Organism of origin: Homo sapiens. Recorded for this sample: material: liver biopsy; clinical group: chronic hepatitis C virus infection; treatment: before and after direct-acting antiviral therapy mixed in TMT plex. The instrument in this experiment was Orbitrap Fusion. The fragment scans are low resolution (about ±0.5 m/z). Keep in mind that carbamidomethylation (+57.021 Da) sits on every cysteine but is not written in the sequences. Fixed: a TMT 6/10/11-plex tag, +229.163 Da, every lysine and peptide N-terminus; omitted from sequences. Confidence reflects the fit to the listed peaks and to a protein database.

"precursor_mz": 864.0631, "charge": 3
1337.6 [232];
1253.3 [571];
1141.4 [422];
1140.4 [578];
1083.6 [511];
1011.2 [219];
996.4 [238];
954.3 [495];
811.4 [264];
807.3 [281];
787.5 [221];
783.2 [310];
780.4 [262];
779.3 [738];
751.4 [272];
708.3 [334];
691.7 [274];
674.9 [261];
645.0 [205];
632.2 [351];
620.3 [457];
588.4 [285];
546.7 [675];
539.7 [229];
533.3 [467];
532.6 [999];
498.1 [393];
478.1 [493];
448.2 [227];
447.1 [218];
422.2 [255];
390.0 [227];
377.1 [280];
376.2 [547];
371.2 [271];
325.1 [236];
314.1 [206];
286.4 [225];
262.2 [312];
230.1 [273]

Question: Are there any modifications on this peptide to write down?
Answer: Yes, record phosphorylation on S7 and oxidation on M9.

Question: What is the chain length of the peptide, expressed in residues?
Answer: Length: 20 residues.

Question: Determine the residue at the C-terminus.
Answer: Arginine, R.

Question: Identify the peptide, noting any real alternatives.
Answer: TFPGFFS(ph)PM(ox)LGEFVSETESR, confident, 99%

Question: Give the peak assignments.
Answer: 779.3 [b5] | 1140.4 [y10] | 1253.3 [y11] | 1083.6 [y9] | 954.3 [y8] | 478.1 [b2] | 1141.4 [y10 isotope] | 632.2 [b4] | 708.3 [y6] | 262.2 [y2] | 807.3 [y7] | 691.7 [y12-H2O^2] | 751.4 [a5] | 780.4 [b5 isotope] | 1337.6 [b9]